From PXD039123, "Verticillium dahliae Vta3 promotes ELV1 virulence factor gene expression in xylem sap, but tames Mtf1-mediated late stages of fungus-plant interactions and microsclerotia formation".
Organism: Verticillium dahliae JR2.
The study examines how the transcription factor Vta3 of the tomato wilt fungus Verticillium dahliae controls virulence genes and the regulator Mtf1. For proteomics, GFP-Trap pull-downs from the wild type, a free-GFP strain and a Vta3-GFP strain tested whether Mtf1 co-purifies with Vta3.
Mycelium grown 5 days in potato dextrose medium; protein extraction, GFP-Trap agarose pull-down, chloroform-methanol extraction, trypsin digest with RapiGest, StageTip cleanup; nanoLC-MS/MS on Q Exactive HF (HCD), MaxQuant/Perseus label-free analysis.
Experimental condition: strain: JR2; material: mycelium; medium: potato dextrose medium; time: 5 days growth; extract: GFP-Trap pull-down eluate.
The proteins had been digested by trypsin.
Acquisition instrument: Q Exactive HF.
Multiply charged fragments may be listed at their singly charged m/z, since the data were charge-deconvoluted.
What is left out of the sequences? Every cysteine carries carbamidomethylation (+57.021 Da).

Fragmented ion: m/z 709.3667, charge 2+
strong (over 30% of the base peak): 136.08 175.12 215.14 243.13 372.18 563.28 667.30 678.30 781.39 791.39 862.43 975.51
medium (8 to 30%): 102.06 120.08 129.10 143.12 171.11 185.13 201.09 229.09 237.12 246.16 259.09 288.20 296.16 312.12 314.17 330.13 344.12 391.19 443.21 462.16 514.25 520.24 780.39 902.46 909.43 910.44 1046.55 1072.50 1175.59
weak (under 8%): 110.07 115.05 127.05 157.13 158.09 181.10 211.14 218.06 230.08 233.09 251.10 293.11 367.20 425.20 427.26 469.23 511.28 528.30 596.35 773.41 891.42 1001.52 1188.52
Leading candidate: LEEALALDSTEAR (0.90)
Formula: C59H100N16O24; Precursor error: +6.5 ppm; Observed mass: 1416.719 Da; Residues the ladder does not order: L1-E2, S9-E11
Matched peaks: y1 (175.12), y2 (246.16), y5 (563.28), y6 (678.30), y7 (791.39), y8 (862.43), y9 (975.51), y10 (1046.55), y11 (1175.59), b2 (243.13), b3 (372.18), b4 (443.21), y1-NH3 (158.09), b4-H2O (425.20), a2 (215.14), AL-CO internal (157.13), AL internal (185.13), EA internal (201.09), EE internal (259.09), EAL-H2O internal (296.16), EEA-H2O internal (312.12), EAL internal (314.17), EEA internal (330.13), imm. E (102.06)